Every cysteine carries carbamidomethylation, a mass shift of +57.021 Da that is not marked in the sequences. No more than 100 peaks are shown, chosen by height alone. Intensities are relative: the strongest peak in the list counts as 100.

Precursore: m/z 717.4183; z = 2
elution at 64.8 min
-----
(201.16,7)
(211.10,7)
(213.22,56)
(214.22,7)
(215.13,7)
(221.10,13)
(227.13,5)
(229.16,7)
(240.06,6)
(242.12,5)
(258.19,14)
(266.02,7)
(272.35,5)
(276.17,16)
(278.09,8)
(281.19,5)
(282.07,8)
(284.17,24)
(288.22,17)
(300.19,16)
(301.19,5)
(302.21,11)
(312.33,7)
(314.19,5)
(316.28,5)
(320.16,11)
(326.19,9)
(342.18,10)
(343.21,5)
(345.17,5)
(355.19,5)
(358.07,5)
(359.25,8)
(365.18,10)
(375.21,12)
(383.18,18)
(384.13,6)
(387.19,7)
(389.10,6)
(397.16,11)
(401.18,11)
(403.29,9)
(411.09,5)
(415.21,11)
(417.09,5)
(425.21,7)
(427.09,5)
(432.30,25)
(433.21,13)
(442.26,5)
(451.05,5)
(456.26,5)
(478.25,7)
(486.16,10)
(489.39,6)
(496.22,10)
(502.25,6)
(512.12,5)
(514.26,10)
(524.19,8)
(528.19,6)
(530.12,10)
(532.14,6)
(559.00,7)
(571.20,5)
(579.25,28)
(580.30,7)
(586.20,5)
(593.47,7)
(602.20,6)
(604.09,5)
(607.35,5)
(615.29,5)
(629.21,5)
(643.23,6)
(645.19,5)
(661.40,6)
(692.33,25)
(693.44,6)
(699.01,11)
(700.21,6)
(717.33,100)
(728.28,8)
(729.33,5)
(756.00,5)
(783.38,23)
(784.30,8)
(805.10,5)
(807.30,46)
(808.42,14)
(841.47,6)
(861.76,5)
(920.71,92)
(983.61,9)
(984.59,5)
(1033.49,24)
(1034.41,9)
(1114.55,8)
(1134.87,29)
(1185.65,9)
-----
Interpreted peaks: 276.17 [y2], 375.21 [y3], 432.30 [y4], 579.25 [y5], 692.33 [y6], 807.30 [y7], 920.71 [y8], 1033.49 [y9], 1134.87 [y10], 213.22 [b2], 300.19 [b3], 401.18 [b4], 514.26 [b5], 258.19 [y2-H2O], 415.21 [y4-NH3], 282.07 [b3-H2O], 383.18 [b4-H2O], 496.22 [b5-H2O], 384.13 [b4-H2O+i], 580.30 [y5+i], 693.44 [y6+i], 808.42 [y7+i], 1034.41 [y9+i]
Sequences that fit:
  VLSTLLDIFGVEK, secure
Formula: C67H112N14O20; Calculated mass: 1432.8177 Da; Precursor mass error: +3.0 ppm; Backbone bonds with an ion: 10 of 12; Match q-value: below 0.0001; Protein match: Uncharacterized protein YfmG (yfmG, O34722); Position in protein: 150-162; Organism: Bacillus subtilis; Precursor neutral mass: 1432.822 Da

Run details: Origin (species): Bacillus subtilis subsp. subtilis NCIB 3610 = ATCC 6051 = DSM 10. Sample conditions: strain: NCIB 3610; material: pellicle biofilm cells; time: 32 h. Cleaved with trypsin. Spectra were acquired by HCD fragmentation. Fragment tolerance: 0.5 m/z.